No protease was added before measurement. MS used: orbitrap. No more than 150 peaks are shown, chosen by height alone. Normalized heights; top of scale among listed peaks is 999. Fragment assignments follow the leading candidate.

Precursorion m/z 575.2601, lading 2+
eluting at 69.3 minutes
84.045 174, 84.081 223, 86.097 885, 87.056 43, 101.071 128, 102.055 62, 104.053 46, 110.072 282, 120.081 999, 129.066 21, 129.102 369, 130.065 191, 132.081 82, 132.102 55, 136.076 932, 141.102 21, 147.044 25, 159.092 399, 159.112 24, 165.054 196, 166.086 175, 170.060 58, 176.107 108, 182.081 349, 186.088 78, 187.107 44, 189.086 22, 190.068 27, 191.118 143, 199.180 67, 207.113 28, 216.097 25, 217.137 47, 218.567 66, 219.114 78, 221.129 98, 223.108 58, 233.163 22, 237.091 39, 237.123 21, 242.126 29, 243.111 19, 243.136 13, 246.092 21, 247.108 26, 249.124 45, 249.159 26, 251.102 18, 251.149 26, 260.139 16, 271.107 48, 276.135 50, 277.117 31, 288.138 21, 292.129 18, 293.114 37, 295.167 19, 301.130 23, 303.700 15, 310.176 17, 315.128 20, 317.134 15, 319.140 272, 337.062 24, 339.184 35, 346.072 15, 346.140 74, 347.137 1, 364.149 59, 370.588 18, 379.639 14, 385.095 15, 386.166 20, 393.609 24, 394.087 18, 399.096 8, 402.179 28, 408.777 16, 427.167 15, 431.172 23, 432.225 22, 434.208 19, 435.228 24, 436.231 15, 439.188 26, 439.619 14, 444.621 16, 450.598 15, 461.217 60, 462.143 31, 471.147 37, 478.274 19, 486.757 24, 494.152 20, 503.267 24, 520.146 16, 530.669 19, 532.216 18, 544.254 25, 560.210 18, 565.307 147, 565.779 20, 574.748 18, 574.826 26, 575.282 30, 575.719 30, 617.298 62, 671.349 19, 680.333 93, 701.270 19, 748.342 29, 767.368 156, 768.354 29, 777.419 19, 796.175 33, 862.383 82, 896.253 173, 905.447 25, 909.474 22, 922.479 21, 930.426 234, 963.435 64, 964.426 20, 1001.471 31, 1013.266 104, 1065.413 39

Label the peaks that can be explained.
- imm Y, 136.076
- imm L/I, 86.097
- imm W, 159.092
- y1, 182.081
- imm H, 110.072
- y2, 319.140
- y7, 862.383
- y8, 963.435
- y5, 617.298
- imm M, 104.053
- imm N, 87.056
- y6, 748.342
- b3, 402.179
- y4, 503.267
- int NMNA, 431.172
- y2-H2O, 301.130
- y3, 432.225
- b2, 288.138
- b6-NH3, 701.270
- a2, 260.139
- int NALH, 436.231
- int TNM, 347.137

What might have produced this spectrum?
1. WTNMNALHY	near certain

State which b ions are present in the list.
b2 and b3.

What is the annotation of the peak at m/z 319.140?
m/z 319.140 = y2; the last 2 residues (HY), charge 1+.